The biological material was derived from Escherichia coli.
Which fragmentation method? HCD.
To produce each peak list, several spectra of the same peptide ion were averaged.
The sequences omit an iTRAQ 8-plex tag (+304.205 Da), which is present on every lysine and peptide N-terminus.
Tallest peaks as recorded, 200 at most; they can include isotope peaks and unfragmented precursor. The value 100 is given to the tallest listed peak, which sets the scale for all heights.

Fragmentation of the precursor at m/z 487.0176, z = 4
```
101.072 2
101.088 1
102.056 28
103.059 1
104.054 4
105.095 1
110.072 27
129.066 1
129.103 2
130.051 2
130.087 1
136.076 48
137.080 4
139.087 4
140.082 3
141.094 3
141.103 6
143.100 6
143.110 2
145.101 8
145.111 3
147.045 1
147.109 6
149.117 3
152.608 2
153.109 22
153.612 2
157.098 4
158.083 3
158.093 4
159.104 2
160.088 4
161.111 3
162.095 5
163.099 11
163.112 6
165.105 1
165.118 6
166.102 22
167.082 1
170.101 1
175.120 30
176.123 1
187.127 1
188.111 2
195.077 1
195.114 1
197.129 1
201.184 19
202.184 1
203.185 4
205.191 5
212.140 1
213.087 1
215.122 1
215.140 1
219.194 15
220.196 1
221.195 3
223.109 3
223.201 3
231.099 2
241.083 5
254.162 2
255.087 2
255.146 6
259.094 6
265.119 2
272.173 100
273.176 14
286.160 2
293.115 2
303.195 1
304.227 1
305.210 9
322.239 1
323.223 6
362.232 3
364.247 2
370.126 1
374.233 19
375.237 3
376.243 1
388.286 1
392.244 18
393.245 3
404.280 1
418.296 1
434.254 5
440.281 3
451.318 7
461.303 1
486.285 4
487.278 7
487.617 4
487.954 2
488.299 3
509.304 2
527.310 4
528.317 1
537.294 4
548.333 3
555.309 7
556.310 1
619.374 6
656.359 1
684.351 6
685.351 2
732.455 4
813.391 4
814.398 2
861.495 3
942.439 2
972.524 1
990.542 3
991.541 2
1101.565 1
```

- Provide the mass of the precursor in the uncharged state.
  Neutral mass: 1944.041 Da; formula: (m/z − 1.00728) × 4.

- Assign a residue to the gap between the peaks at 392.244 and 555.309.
  A gap of 163.065 fits tyrosine (Y), residue mass 163.063.

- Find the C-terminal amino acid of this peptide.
  R (arginine).

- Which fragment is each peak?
  175.120  y1+
272.173  y2+
392.244  b1+
555.309  b2+
684.351  b3+
813.391  b4+
942.439  b5+
158.093  y1-NH3+
254.162  y2-H2O+
255.146  y2-NH3+
537.294  b2-H2O+
364.247  a1+
527.310  a2+
656.359  a3+
619.374  internal AKD
732.455  internal LAKD
102.056  E immonium
136.076  Y immonium
305.210  intact tag
103.059  E immonium M+1
137.080  Y immonium M+1
176.123  y1+ M+1
273.176  y2+ M+1
393.245  b1+ M+1
528.317  a2+ M+1
556.310  b2+ M+1
685.351  b3+ M+1
814.398  b4+ M+1

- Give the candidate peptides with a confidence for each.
  1. SYEEELAKDPR | very strong

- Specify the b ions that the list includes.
  b1, b2, b3, b4 and b5.

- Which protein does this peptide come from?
  Maltose/maltodextrin-binding periplasmic protein (malE, P0AEX9), residues 332 to 342.

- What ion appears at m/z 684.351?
  mz=684.351; ion=b3+; description=the first 3 residues (SYE), charge 1+

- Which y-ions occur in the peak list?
  y1 and y2.